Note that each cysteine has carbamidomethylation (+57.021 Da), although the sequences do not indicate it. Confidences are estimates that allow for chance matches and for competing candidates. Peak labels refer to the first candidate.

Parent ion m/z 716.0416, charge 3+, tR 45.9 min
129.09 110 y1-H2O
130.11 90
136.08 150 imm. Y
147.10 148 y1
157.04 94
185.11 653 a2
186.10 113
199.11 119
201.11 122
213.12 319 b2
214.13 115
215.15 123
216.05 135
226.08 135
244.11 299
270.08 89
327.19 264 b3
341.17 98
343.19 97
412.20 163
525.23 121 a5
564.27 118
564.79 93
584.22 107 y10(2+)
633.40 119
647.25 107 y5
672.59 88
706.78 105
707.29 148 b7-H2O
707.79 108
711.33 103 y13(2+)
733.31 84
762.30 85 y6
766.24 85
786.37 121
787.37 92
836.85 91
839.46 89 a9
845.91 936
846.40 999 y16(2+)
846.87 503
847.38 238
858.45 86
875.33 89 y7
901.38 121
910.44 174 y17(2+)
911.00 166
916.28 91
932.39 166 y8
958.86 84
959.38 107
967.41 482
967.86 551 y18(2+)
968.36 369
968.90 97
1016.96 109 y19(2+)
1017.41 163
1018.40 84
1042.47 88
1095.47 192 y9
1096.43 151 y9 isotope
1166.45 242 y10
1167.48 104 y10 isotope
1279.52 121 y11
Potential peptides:
1) IVNEPTAAALAYGLDKENEK (99%)
Chemical formula: C94H152N24O33 | Calculated monoisotopic mass: 2145.0954 Da | Precursor error: +3.5 ppm | Backbone bonds with an ion: 13 of 19 | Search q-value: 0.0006

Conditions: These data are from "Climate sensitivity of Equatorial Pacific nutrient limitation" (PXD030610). Recorded for this sample: organism: marine plankton community; material: filtered near-surface seawater particles. Proteolysis: trypsin. Data acquired on Orbitrap Fusion. MS2 resolution: low (0.5 m/z tolerance).